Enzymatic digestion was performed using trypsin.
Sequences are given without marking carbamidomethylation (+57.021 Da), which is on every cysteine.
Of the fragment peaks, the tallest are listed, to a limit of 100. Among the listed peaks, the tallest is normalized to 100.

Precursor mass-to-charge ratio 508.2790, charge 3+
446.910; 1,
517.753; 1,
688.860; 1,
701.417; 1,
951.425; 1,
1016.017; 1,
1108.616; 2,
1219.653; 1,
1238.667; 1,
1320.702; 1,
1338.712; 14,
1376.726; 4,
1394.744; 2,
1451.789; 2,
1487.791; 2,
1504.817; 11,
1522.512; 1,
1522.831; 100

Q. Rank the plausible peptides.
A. ALTEHRNPDTLKK
How sure: 0.99
Other contenders: nothing close

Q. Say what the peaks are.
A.
| m/z | ion |
|---|---|
| 446.910 | y11+++ |
| 517.753 | b9++ |
| 688.860 | b12++ |
| 701.417 | y6 |
| 1108.616 | y9 |
| 1219.653 | y10-H2O |
| 1320.702 | y11-H2O |
| 1338.712 | y11 |
| 1376.726 | b12 |
| 1451.789 | y12 |
| 1522.831 | p |